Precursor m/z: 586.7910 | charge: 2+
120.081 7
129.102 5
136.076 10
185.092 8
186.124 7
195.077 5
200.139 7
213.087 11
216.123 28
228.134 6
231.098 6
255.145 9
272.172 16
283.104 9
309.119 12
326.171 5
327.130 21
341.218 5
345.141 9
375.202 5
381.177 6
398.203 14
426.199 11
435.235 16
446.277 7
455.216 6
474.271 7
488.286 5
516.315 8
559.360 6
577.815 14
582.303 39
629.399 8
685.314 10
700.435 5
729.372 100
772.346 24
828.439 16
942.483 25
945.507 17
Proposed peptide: ETNVFFYPR (0.99)
PTMs: none; Calculated monoisotopic mass: 1171.5662 Da; Precursor mass error: +1.1 ppm; Share of listed intensity explained: 55%; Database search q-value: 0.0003; Measured neutral mass: 1171.567 Da; Stretches of unproven order: E1-T2, P8-R9
What each peak is:
120.081 7 immonium F
129.102 5 ?
136.076 10 immonium Y
185.092 8 ?
186.124 7 ?
195.077 5 ?
200.139 7 ?
213.087 11 b2-H2O+
216.123 28 ?
228.134 6 ?
231.098 6 b2+
255.145 9 y2-NH3+
272.172 16 y2+
283.104 9 ?
309.119 12 ?
326.171 5 ?
327.130 21 b3-H2O+
341.218 5 ?
345.141 9 b3+
375.202 5 ?
381.177 6 ?
398.203 14 ?
426.199 11 b4-H2O+
435.235 16 y3+
446.277 7 ?
455.216 6 ?
474.271 7 ?
488.286 5 ?
516.315 8 ?
559.360 6 ?
577.815 14 ?
582.303 39 y4+
629.399 8 ?
685.314 10 ?
700.435 5 ?
729.372 100 y5+
772.346 24 ?
828.439 16 y6+
942.483 25 y7+
945.507 17 ?

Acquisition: In terms of species, the sample is from Homo sapiens. Recorded for this sample: extract: HLA-I bound peptides (immunoprecipitation). These peptides were analyzed without prior protease digestion. Data were collected with HCD fragmentation on Orbitrap Fusion Lumos.